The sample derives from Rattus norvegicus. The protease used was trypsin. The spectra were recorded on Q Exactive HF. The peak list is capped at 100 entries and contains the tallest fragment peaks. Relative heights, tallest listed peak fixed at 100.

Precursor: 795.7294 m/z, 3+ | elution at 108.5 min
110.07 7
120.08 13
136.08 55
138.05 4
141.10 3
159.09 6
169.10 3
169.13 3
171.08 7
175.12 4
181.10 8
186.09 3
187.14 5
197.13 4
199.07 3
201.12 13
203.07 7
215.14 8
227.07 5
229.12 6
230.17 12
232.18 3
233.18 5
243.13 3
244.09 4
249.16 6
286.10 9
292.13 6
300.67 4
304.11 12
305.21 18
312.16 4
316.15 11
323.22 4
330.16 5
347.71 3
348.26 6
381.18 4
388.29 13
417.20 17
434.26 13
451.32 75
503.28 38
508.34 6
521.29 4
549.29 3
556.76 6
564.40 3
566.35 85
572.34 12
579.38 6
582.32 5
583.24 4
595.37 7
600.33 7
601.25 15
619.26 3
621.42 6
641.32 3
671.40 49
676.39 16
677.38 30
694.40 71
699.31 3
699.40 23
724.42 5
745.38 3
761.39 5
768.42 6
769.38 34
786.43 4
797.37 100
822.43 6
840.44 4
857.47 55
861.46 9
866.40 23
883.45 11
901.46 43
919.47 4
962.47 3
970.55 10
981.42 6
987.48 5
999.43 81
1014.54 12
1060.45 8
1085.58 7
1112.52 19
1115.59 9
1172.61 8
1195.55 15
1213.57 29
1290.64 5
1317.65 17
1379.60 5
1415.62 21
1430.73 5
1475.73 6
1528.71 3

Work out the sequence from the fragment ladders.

At charge 3+, a precursor m/z of 795.7294 gives a neutral mass of 2384.166 Da.

y ladder (C-terminus first), start = water + proton (19.018):
y1 451.32: +432.30 = K(+304.21)
y2 566.35: +115.03 = D
y3 694.40: +128.05 = Q
y4 857.47: +163.07 = Y
y5 970.55: +113.08 = L/I
y6 1085.58: +115.03 = D
y7 1172.61: +87.03 = S
Between the last y ion and the whole peptide (MH+): 1212.56 = residues not identified by this step

The b ladder begins at 1.007 (a proton) and is read from the N-terminus:
b1 434.26: +433.25 = E with the terminal +304.21
b2 601.25: +166.99 = S(+79.97)
b4 797.37: +196.12 = a mass that would fit P + V
b6 999.43: +202.06 = a mass that would fit A + M, or D + S
b7 1112.52: +113.09 = L/I
b8 1213.57: +101.05 = T
b10 1415.62: +202.05 = a mass that would fit D + S
b11 1528.71: +113.09 = L/I

Result: [TMTpro]-ES[Phospho]<196.12><202.06>LTSDLYQDK[TMTpro], incomplete where a mass is shown. I and L are not distinguished.

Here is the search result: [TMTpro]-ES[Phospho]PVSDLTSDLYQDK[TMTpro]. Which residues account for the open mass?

The gap of 196.12 is PV, calculated 196.121.
The gap of 202.06 is SD, calculated 202.059.
Total: 2384.165 Da calculated, 2384.166 Da from the precursor.

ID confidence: 0.99
Explained peaks:
797.37	b4
566.35	y2
999.43	b6
451.32	y1
694.40	y3
857.47	y4
136.08	Y immonium
901.46	b6-H3PO4
503.28	b2-H3PO4
769.38	a4
677.38	y3-NH3
1213.57	b8
866.40	b5-H2O
699.40	b4-H3PO4
1415.62	b10
1112.52	b7
305.21	whole tag
417.20	internal-SDLT
1317.65	b10-H3PO4
676.39	y3-H2O
1195.55	b8-H2O
601.25	b2
201.12	internal-DL-CO
434.26	b1
1014.54	b7-H3PO4
304.11	internal-TSD
316.15	internal-SDL
970.55	y5
1115.59	b8-H3PO4
286.10	internal-TSD-H2O
1172.61	y7
215.14	internal-LT
600.33	b3-H3PO4
203.07	internal-SD
1085.58	y6
292.13	internal-YQ
981.42	b6-H2O
229.12	internal-DL
330.16	internal-DLT
187.14	internal-LT-CO
1430.73	b11-H3PO4
197.13	internal-PV
840.44	y4-NH3
786.43	b5-H3PO4
312.16	internal-DLT-H2O
244.09	internal-QD
347.71	y3^2+
1528.71	b11
169.13	internal-PV-CO